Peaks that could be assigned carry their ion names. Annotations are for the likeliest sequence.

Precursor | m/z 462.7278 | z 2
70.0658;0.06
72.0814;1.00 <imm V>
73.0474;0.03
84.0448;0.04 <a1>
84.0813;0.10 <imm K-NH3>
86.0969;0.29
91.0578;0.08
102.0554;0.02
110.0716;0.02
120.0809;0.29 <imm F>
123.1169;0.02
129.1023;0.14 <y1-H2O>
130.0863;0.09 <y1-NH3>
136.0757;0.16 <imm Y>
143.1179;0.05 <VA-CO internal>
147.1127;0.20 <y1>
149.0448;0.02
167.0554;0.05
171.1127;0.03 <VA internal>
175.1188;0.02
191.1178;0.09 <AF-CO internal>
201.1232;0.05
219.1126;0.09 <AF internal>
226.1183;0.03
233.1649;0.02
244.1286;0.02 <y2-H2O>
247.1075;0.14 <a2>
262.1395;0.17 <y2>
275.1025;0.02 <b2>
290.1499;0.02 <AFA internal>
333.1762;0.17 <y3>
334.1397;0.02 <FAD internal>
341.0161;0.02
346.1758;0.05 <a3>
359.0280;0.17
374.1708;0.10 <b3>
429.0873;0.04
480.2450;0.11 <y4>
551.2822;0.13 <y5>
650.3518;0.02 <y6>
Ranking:
* [-17.0265]-QYVAFADK (high)
Calculated monoisotopic mass: 923.4389 Da | Mass error: +2.3 ppm | Bond coverage: 6 of 7 | Order not fixed by the main ion series: Q1-Y2

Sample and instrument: Digestion protease: trypsin. Mass spectrometer: Q Exactive. Fragmentation method: HCD.